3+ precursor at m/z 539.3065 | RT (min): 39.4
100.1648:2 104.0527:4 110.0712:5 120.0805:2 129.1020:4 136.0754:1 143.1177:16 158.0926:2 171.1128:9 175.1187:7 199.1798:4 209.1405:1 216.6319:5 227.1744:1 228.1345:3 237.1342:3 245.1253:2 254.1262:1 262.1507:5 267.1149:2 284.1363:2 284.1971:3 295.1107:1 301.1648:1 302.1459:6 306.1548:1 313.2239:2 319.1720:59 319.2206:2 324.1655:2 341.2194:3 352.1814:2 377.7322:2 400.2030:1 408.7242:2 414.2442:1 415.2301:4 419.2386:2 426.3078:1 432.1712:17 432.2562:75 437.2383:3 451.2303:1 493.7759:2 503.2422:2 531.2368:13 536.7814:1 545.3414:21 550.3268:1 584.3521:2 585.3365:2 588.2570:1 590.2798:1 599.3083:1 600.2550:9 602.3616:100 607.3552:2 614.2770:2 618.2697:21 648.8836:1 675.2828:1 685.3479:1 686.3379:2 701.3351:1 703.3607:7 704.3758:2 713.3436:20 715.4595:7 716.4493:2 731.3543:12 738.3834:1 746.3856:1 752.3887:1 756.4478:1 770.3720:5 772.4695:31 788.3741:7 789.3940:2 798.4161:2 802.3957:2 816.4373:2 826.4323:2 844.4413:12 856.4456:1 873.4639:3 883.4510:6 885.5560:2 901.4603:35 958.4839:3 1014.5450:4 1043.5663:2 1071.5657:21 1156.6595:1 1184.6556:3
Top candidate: MYHVSILGLGLIGSR - almost certain
PTMs: none; Error: +3.8 ppm; Share of listed intensity explained: 88%; Protein's organism: Akkermansia muciniphila; Stretches of unproven order: M1-Y2
Explained peaks:
175.1187,y1 +R
262.1507,y2 +S
319.1720,y3 +G
432.2562,y4 +I
216.6319,y4^2
545.3414,y5 +L
602.3616,y6 +G
772.4695,y8 +GL
885.5560,y9 +L
295.1107,b2 +MY
432.1712,b3 +H
531.2368,b4 +V
618.2697,b5 +S
731.3543,b6 +I
844.4413,b7 +L
901.4603,b8 +G
451.2303,b8^2
1014.5450,b9 +L
1071.5657,b10 +G
1184.6556,b11 +L
158.0926,y1-NH3
245.1253,y2-NH3
301.1648,y3-H2O
302.1459,y3-NH3
414.2442,y4-H2O
415.2301,y4-NH3
584.3521,y6-H2O
585.3365,y6-NH3
377.7322,y8-H2O^2
600.2550,b5-H2O
713.3436,b6-H2O
826.4323,b7-H2O
883.4510,b8-H2O
267.1149,a2
503.2422,a4
590.2798,a5
703.3607,a6
873.4639,a8
1043.5663,a10
1156.6595,a11
143.1177,int LG-CO
171.1128,int LG
199.1798,int IL-CO
209.1405,int HV-CO
227.1744,int IL
228.1345,int GLG
237.1342,int HV
284.1971,int ILG
306.1548,int HVS-H2O
324.1655,int HVS
341.2194,int LGLG
104.0527,imm. M
110.0712,imm. H
136.0754,imm. Y

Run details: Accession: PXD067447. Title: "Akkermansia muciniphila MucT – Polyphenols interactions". Biological source: Akkermansia muciniphila ATCC BAA-835. Recorded for this sample: strain: MucT (ATCC BAA-835); material: cells; medium: basal medium; treatment: vehicle control; time: 21 h. The protease here was trypsin. The mass spectrometer used was Orbitrap Exploris 480, with HCD as the fragmentation method.